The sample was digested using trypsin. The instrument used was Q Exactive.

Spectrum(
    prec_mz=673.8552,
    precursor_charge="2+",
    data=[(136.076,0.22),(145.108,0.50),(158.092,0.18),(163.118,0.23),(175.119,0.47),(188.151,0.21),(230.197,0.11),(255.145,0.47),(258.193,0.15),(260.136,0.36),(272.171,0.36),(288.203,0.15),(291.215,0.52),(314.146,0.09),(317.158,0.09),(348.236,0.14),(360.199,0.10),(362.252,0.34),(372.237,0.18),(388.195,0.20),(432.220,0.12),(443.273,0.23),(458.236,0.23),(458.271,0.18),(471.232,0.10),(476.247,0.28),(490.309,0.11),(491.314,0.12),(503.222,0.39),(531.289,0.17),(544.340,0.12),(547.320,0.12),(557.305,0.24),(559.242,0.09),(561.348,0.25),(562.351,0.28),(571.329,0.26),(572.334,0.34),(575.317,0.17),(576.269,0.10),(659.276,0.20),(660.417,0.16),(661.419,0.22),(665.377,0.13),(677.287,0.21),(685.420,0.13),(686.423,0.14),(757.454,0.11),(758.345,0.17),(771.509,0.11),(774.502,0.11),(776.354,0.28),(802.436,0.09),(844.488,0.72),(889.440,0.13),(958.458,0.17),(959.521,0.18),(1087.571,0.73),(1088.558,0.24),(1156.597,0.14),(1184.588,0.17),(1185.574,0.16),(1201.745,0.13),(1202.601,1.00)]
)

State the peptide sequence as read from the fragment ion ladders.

The precursor ion (m/z 673.8552, charge 2+) has a neutral mass of 1345.696 Da.

y-ion series, C-terminus onward, starting at 19.018 (water plus a proton):
y1 175.119: +156.101 = R
y2 272.171: +97.052 = P
y4 458.271: +186.100 = a gap consistent with S + V
y 757.454: +299.183 = a gap consistent with L/I + W
y 844.488: +87.034 = S
y 959.521: +115.033 = D
y 1087.571: +128.050 = a gap consistent with Q, or A + G
Subtract the last y ion from the whole peptide (MH+): 259.13 = a mass that would fit D, after taking off the terminal +144.10

With a proton (1.007) as the starting point, the b ladder from the N-terminus reads:
b1 260.136: +259.129 = a mass that would fit D, after taking off the terminal +144.10
b2 317.158: +57.022 = G
b3 388.195: +71.037 = A
b4 503.222: +115.027 = D
b6 677.287: +174.065 = a mass that would fit S + S
b7 776.354: +99.067 = V
b8 889.440: +113.086 = L/I

From b 677.287, y 757.454 and the neutral mass: 87.03 = S

That gives (259.129 Da)GADSSVL(186.100 Da)PR; these steps do not settle the rest. L is written for L/I.

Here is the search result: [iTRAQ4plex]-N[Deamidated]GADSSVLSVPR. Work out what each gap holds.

- [iTRAQ4plex]-N[Deamidated]: calculated 259.129, observed 259.129
- SV: calculated 186.100, observed 186.100
The whole peptide comes to 1345.696 Da, against 1345.696 measured.

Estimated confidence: 0.99
Annotation: 175.119 is y1, 272.171 is y2, 458.271 is y4, 757.454 is y7, 844.488 is y8, 959.521 is y9, 1087.571 is y11, 260.136 is b1, 317.158 is b2, 388.195 is b3, 503.222 is b4, 677.287 is b6, 776.354 is b7, 889.440 is b8, 158.092 is y1-NH3, 255.145 is y2-NH3, 659.276 is b6-H2O, 758.345 is b7-H2O, 958.458 is b9-H2O, 360.199 is a3, 145.108 is cleaved tag